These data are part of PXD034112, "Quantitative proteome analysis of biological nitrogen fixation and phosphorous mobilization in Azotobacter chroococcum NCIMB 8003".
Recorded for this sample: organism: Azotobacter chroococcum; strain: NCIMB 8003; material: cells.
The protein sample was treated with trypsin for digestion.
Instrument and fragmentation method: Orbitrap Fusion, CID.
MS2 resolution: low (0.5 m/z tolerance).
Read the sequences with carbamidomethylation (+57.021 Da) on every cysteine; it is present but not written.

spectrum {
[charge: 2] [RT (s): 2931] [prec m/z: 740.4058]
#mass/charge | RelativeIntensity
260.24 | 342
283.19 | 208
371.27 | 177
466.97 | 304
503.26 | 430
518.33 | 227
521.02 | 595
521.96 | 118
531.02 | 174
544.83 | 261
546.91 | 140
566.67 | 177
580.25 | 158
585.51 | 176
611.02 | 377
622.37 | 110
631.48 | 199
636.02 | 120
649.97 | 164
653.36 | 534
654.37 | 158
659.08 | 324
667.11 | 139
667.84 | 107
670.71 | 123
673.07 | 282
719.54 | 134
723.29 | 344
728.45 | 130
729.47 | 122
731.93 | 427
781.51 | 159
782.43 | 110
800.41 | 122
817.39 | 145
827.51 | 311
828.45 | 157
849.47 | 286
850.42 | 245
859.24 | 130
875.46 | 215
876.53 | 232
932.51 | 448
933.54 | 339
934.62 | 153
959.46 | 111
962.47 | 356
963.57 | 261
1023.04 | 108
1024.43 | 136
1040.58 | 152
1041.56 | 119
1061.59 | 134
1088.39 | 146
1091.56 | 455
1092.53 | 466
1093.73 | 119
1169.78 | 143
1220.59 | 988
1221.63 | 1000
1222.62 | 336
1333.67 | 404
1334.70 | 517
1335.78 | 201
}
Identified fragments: 260.24 -> y2 | 518.33 -> y4 | 631.48 -> y5 | 827.51 -> y7 | 1040.58 -> y9 | 521.02 -> y9++ | 1169.78 -> y10 | 585.51 -> y10++ | 659.08 -> y11++ | 653.36 -> b5 | 849.47 -> b7 | 962.47 -> b8 | 1091.56 -> b9 | 1220.59 -> b10 | 611.02 -> b10++ | 1333.67 -> b11 | 371.27 -> y3-H2O | 283.19 -> a2 | 654.37 -> b5 iso1 | 828.45 -> y7 iso1 | 963.57 -> b8 iso1 | 1041.56 -> y9 iso1
Putative IDs: {"YFEGRPVIEELK": "very high"}
Mods: none | Elemental formula: C69H106N16O20 | Monoisotopic mass: 1478.7769 Da | Explained intensity: 42% | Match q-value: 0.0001 | Measured neutral mass: 1478.797 Da | Order not fixed by the main ion series: G4-R5, P6-V7